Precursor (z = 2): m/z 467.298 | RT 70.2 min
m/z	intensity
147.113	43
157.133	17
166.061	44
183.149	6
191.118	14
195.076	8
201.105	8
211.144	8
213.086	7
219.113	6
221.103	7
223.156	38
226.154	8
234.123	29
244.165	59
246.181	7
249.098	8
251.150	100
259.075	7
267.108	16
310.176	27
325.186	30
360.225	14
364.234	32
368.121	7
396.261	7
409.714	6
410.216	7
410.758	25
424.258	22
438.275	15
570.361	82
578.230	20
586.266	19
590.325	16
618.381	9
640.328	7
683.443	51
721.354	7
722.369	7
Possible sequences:
1. IHLPLNVK: very high
Modifications: none
Chemical formula: C44H76N12O10
Monoisotopic mass: 932.5807 Da
Backbone bonds with an ion: 6 of 7
Protein: 2-keto-4-pentenoate hydratase (B9G79_16850, A0A1Z3NCE4)
Residues: 217-224
Measured neutral mass: 932.581 Da
Assigned peaks:
- 147.113: y1
- 246.181: y2
- 360.225: y3
- 570.361: y5
- 683.443: y6
- 410.758: y7²⁺
- 251.150: b2
- 364.234: b3
- 223.156: a2
- 183.149: internal-LP-CO
- 211.144: internal-LP
- 325.186: internal-PLN
- 424.258: internal-PLNV

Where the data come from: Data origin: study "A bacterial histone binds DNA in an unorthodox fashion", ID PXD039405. Sample conditions: organism: Bdellovibrio bacteriovorus; material: cells; extract: whole cell extract; method: Q Exactive, HCD, 120 min gradient. The enzyme used for digestion was trypsin. Acquired with HCD fragmentation.